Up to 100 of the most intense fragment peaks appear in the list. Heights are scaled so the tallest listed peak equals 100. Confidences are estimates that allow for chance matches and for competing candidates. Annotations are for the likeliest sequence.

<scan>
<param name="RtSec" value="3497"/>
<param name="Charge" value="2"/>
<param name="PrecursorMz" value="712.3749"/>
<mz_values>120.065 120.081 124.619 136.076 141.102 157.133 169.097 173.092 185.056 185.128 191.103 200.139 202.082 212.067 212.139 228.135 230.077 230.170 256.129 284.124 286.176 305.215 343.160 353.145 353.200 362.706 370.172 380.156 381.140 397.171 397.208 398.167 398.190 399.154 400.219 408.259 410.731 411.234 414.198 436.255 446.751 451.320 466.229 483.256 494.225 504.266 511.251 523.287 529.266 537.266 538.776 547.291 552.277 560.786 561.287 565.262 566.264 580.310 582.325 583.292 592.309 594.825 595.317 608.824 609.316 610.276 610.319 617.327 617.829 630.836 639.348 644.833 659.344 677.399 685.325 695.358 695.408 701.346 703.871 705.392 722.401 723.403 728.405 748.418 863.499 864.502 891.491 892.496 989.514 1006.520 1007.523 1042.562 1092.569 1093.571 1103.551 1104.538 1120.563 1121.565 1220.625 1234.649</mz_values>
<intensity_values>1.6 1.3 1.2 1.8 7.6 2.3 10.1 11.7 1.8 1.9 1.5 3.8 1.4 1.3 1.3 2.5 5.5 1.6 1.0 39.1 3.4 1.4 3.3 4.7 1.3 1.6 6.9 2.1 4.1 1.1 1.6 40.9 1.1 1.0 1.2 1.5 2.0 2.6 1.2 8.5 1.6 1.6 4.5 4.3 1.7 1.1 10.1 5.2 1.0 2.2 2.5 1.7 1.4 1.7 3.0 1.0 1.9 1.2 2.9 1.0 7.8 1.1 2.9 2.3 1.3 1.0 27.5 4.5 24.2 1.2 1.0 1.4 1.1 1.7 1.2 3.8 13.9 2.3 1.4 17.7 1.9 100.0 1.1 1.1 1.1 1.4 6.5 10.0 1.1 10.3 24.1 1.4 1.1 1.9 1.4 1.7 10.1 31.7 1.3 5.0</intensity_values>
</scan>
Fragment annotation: {"120.065": "y1", "191.103": "y2", "701.346": "y7", "436.255": "b1", "523.287": "b2", "610.319": "b3", "723.403": "b4", "891.491": "b6", "1006.520": "b7", "1120.563": "b8", "173.092": "y2-H2O", "286.176": "y3-H2O", "400.219": "y4-H2O", "592.309": "b3-H2O", "705.392": "b4-H2O", "408.259": "a1", "582.325": "a3", "695.408": "a4", "863.499": "a6", "1092.569": "a8", "284.124": "internal PAD", "343.160": "internal DNL", "397.208": "internal LPAD", "398.167": "internal PADN", "414.198": "internal ADNL", "511.251": "internal PADNL", "305.215": "intact tag"}
Sequence: (+304.21)-MSSLPADNLAT [0.99]
Chemical formula: C54[13C]7H103N13[15N]2O21S
Mass error: +0.2 ppm
Explained intensity: 58%
Bonds covered: 9 of 10
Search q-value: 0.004
Protein match: Pituitary adenylate cyclase-activating polypeptide type I receptor (Adcyap1r1, P70205)
Observed mass: 1422.735 Da

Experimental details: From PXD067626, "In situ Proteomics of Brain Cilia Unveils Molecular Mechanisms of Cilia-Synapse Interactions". In terms of species, the sample is from Mus musculus. Sample details: extract: streptavidin-enriched biotinylated proteins; fraction: fraction 4. Proteolytic enzyme: trypsin. Fragmented by HCD.